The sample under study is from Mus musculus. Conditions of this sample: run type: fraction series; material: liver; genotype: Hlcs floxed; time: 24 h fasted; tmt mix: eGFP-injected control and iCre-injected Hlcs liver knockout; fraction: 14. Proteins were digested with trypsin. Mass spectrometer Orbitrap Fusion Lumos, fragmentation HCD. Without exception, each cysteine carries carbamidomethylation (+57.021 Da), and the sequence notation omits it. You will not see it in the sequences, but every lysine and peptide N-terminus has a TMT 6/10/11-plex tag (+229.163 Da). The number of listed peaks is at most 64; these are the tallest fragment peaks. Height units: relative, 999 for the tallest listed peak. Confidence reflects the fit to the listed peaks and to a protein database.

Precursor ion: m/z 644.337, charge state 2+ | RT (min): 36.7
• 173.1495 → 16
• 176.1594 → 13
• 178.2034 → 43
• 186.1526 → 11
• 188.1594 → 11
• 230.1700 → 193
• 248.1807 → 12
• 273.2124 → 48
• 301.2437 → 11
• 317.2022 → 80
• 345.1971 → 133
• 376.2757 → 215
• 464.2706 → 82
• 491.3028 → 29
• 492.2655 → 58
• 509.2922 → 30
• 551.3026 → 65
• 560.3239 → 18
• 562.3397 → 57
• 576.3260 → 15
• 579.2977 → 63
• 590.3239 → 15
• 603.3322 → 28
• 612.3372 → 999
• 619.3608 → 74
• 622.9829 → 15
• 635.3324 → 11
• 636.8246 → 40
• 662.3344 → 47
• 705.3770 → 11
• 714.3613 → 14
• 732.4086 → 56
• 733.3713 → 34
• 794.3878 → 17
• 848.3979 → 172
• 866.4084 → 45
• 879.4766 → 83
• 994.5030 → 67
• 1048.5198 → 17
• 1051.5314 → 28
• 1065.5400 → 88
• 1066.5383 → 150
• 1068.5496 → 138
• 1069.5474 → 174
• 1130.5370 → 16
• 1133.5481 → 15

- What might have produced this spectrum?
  {"DFSM[Oxidation]ADK": "99%"}

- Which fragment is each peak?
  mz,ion
612.34,p-CH4SO 2+
376.28,y1
230.17,cleaved tag
848.40,b6-CH4SO
345.20,b1
879.48,y6-CH4SO
464.27,a2
317.20,a1
551.30,a3
579.30,b3
492.27,b2
562.34,y3
732.41,y5-CH4SO
662.33,b4-CH4SO
733.37,b5-CH4SO
491.30,y2
635.33,p-H2O 2+

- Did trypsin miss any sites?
  No, none.

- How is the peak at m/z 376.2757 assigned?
  At m/z 376.2757 the ion is y1, which denotes the last residue (K), charge 1+.